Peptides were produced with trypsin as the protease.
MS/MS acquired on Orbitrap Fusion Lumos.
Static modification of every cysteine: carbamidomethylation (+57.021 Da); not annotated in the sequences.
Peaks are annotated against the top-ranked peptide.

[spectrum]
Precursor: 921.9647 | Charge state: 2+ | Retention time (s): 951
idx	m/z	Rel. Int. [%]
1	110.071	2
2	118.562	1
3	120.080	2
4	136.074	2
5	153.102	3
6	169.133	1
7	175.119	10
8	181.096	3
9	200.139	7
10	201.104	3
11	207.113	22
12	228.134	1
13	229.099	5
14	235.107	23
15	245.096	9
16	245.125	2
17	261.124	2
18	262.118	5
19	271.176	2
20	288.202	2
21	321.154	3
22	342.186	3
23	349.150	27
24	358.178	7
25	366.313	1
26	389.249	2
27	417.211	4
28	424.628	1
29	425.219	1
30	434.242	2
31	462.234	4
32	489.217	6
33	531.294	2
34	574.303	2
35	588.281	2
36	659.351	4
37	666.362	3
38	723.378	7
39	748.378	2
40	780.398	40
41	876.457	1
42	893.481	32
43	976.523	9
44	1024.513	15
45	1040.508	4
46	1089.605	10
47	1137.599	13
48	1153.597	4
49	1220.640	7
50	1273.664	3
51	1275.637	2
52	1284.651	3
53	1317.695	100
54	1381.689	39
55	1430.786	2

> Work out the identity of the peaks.
- y1+, 175.119
- y2+, 288.202
- y3+, 389.249
- y6+, 666.362
- y7+, 723.378
- y8+, 780.398
- y9+, 893.481
- y10+, 1024.513
- y11+, 1137.599
- y12+, 1284.651
- y13+, 1381.689
- b2+, 235.107
- b3+, 349.150
- b4+, 462.234
- y2-NH3+, 271.176
- y9-NH3+, 876.457
- y12-CH4SO+, 1220.640
- y13-CH4SO+, 1317.695
- y14-CH4SO+, 1430.786
- a2+, 207.113
- a3+, 321.154
- a4+, 434.242
- internal NL-CO, 200.139
- internal NL, 228.134
- internal PM(ox), 245.096
- internal M(ox)L, 261.124
- internal FN, 262.118
- internal LPM(ox), 358.178
- internal PM(ox)LM, 489.217
- imm(F), 120.080
- imm(Y), 136.074

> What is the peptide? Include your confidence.
SFNLPM(ox)LMLGGGGYTIR
Assignment confidence: 85%
Also possible: SFNLPMLM(ox)LGGGGYTIR [15%]

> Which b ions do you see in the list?
b2, b3 and b4.

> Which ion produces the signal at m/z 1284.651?
It is y12+ at m/z 1284.651: the last 12 residues (MLMLGGGGYTIR), charge 1+.

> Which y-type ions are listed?
y1, y2, y3, y6, y7, y8, y9, y10, y11, y12 and y13.